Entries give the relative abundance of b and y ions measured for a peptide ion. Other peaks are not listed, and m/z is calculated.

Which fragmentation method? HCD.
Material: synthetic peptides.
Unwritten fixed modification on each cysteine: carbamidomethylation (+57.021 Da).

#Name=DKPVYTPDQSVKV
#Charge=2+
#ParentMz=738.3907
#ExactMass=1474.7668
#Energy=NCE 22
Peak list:
• 244.129; 36 (b2)
• 246.181; 15 (y2)
• 341.182; 2 (b3)
• 345.250; 2 (y3)
• 432.282; 2 (y4)
• 440.250; 9 (b4)
• 560.340; 8 (y5)
• 566.269; 1 (b10++)
• 603.314; 13 (b5)
• 616.830; 100 (y11++)
• 679.851; 8 (b12++)
• 680.877; 27 (y12++)
• 704.361; 10 (b6)
• 772.420; 16 (y7)
• 873.468; 17 (y8)
• 916.441; 7 (b8)
• 1036.531; 19 (y9)
• 1044.500; 2 (b9)
• 1131.532; 2 (b10)
• 1135.599; 5 (y10)
• 1230.600; 14 (b11)
• 1232.652; 67 (y11)
$$$$

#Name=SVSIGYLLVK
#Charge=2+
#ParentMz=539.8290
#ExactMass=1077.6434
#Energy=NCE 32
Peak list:
• 147.113; 8 (y1)
• 187.108; 49 (b2)
• 246.181; 8 (y2)
• 274.140; 15 (b3)
• 359.265; 10 (y3)
• 472.349; 7 (y4)
• 635.413; 7 (y5)
• 692.434; 66 (y6)
• 805.518; 16 (y7)
• 892.550; 100 (y8)
$$$$

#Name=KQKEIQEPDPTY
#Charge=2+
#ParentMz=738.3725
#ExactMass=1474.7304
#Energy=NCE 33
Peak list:
• 182.081; 8 (y1)
• 257.161; 8 (b2)
• 283.129; 29 (y2)
• 380.182; 100 (y3)
• 385.256; 8 (b3)
• 442.745; 3 (b7++)
• 491.272; 3 (b8++)
• 495.209; 8 (y4)
• 514.298; 8 (b4)
• 548.785; 21 (b9++)
• 592.261; 26 (y5)
• 597.312; 5 (b10++)
• 627.382; 20 (b5)
• 647.836; 5 (b11++)
• 755.441; 21 (b6)
• 884.484; 44 (b7)
• 981.536; 3 (b8)
• 1096.563; 49 (b9)
• 1219.584; 2 (y10)
• 1294.664; 1 (b11)
$$$$

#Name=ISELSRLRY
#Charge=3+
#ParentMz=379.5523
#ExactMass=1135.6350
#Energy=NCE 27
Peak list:
• 201.123; 1 (b2)
• 404.245; 5 (y6++)
• 468.767; 15 (y7++)
• 512.283; 100 (y8++)
$$$$

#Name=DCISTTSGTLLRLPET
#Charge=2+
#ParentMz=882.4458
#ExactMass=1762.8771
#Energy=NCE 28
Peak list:
• 249.108; 2 (y2)
• 276.065; 100 (b2)
• 346.161; 79 (y3)
• 389.149; 36 (b3)
• 459.245; 25 (y4)
• 476.181; 20 (b4)
• 577.229; 2 (b5)
• 615.346; 50 (y5)
• 653.327; 4 (b12++)
• 678.276; 3 (b6)
• 709.869; 1 (b13++)
• 728.430; 30 (y6)
• 744.917; 1 (y14++)
• 765.308; 2 (b7)
• 841.514; 20 (y7)
• 923.378; 3 (b9)
• 942.562; 12 (y8)
• 999.583; 43 (y9)
• 1036.462; 2 (b10)
• 1086.615; 51 (y10)
• 1149.546; 2 (b11)
• 1187.663; 37 (y11)
• 1288.711; 25 (y12)
• 1305.647; 20 (b12)
• 1375.743; 38 (y13)
• 1418.731; 24 (b13)
• 1488.827; 3 (y14)
$$$$

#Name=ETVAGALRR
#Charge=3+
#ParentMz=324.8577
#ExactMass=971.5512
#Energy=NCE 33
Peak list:
• 175.119; 31 (y1)
• 222.656; 1 (y3++)
• 258.174; 3 (y4++)
• 286.685; 33 (y5++)
• 322.204; 100 (y6++)
• 331.220; 2 (y2)
• 371.738; 29 (y7++)
• 422.262; 3 (y8++)
• 444.304; 2 (y3)
• 515.341; 1 (y4)
• 572.363; 7 (y5)
• 643.400; 8 (y6)
$$$$